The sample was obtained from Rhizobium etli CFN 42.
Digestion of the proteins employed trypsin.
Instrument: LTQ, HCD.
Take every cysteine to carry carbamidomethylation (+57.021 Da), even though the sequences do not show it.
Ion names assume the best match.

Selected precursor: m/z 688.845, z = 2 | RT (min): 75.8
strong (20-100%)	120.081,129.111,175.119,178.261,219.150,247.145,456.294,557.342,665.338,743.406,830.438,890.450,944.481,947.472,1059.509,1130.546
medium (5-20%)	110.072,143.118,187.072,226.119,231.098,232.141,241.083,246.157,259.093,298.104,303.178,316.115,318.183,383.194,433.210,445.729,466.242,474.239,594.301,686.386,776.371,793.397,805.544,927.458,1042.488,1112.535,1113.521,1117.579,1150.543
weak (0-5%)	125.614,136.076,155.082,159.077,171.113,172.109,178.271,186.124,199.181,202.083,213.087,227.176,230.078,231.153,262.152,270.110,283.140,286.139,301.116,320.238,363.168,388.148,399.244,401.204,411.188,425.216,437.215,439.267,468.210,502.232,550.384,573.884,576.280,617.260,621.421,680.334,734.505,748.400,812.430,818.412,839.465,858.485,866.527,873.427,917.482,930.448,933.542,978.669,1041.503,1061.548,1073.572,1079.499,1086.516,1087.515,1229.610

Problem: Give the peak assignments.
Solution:
- 175.12: y_1
- 246.16: y_2
- 456.29: y_4
- 557.34: y_5
- 686.39: y_6
- 743.41: y_7
- 830.44: y_8
- 944.48: y_9
- 1059.51: y_10
- 1130.55: y_11
- 1229.61: y_12
- 247.15: b_2
- 318.18: b_3
- 433.21: b_4
- 439.27: y_4-17
- 812.43: y_8-18
- 927.46: y_9-17
- 1041.50: y_10-18
- 1042.49: y_10-17
- 1112.54: y_11-18
- 617.26: b_6-17
- 1113.52: b_11-18
- 219.15: a_2
- 680.33: precursor-17(2+)
- 143.12: VA-28 internal
- 159.08: AD-28 internal
- 171.11: VA internal
- 187.07: AD internal
- 202.08: NS internal
- 213.09: ET-18 internal
- 230.08: DN internal
- 231.10: ET internal
- 286.14: VAD internal
- 301.12: ADN internal
- 388.15: ADNS internal
- 120.08: imm F

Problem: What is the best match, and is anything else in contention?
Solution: FVADNSGETPLAR
Est. probability: 0.99